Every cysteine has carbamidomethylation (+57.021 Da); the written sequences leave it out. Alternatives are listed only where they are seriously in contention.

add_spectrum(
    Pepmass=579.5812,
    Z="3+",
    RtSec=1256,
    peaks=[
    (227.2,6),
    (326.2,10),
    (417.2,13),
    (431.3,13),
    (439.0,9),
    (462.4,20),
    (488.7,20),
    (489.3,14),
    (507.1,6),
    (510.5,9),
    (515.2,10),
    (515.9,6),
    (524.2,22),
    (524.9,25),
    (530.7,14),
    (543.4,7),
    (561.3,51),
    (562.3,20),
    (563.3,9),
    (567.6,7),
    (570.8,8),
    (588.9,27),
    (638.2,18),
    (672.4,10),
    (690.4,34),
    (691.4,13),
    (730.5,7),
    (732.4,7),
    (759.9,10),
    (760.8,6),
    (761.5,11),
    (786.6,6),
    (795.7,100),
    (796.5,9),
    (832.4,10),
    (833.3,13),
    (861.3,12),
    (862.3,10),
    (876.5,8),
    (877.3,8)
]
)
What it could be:
* MEREDAEDAEVKDAE (high, 99%)
Elemental formula: C68H109N19O32S; Calculated mass: 1735.7207 Da; Error: +0.6 ppm; Explained intensity: 73%; From protein: Phasin family protein (B2M23_01605, A0AAC9QRB7); Stretches of unproven order: M1-R3, E4-A6, K12-D13
Annotation: 462.4 y4, 561.3 y5 +V, 690.4 y6 +E, 761.5 y7 +A, 876.5 y8 +D, 439.0 y8++, 417.2 b3 +MER, 732.4 b6 +EDA, 861.3 b7 +E, 431.3 b7++, 488.7 b8++ +D, 524.2 b9++ +A, 588.9 b10++ +E, 638.2 b11++ +V, 759.9 b13++ +KD, 507.1 b13+++, 795.7 b14++ +A, 543.4 y5-H2O, 672.4 y6-H2O, 515.2 b9-H2O++, 786.6 b14-H2O++, 562.3 y5 isotope, 691.4 y6 isotope

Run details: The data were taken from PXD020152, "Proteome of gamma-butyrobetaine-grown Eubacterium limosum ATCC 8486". The sample analysed here came from Eubacterium limosum. Experimental condition: strain: ATCC 8486; genome: CP019962.1; material: cells; treatment: gamma-butyrobetaine as growth substrate; dose: 50 mM; medium: defined anaerobic low salt medium. Protein cleavage by trypsin. Acquisition instrument: Orbitrap Fusion. The fragment scans are low resolution (about ±0.5 m/z).